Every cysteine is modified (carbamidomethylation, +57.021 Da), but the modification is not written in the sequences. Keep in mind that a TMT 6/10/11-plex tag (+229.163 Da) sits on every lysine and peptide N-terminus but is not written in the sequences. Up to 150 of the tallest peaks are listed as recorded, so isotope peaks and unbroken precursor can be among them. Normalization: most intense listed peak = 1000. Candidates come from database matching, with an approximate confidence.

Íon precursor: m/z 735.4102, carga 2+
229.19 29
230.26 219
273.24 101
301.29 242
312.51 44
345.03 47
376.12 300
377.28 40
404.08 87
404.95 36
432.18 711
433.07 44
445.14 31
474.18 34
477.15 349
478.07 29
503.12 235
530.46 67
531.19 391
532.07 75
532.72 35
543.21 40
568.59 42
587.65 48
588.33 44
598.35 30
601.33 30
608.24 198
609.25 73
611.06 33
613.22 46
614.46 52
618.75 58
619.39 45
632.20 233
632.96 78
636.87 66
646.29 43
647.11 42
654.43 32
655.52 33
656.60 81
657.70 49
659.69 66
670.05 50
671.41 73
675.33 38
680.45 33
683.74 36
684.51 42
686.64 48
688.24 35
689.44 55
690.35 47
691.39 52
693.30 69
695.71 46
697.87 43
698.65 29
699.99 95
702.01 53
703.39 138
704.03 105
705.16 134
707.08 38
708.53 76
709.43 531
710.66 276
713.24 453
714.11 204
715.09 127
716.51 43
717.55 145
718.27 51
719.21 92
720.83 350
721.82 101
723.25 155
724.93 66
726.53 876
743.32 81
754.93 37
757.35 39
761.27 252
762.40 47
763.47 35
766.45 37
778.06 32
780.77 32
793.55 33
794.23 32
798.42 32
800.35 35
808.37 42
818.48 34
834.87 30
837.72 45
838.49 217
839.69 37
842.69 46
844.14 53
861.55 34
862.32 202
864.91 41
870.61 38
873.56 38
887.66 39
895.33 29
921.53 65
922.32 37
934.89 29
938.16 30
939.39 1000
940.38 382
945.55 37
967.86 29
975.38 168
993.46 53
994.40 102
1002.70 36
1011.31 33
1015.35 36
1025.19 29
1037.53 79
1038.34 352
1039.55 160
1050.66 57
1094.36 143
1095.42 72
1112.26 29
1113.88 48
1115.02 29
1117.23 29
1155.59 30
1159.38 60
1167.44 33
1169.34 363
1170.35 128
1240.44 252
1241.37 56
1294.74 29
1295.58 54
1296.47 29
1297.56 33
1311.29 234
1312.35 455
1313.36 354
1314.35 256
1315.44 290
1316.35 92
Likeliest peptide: AMVTETMTK
Conf.: 99%
PTMs: only the fixed ones; Share of listed intensity explained: 44%; Backbone bonds with an ion: 8 of 8; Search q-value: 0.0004; Measured neutral mass: 1468.806 Da
Identified fragments: y1 376.12; y2 477.15; y3 608.24; y4 709.43; y6 939.39; y7 1038.34; y8 1169.34; b2 432.18; b3 531.19; b4 632.20; b5 761.27; b6 862.32; b7 993.46; b8 1094.36; b5-H2O 743.32; b7-H2O 975.38; a2 404.08; a3 503.12; prec-H2O²⁺ 726.53; y1+i 377.28; b2+i 433.07; y2+i 478.07; b3+i 532.07; y3+i 609.25; b5+i 762.40; y6+i 940.38; b8+i 1095.42; y8+i 1170.35

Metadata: The study covers Homo sapiens and Mus musculus. Sample details: material: hippocampus; tmt channels: Ubqln2 knockout and wild type littermates mixed; method: TMT10-plex SPS-MS3, Orbitrap Fusion; fraction: 10. The digestion used trypsin. Fragmentation was done with CID. Fragment tolerance: 0.5 m/z.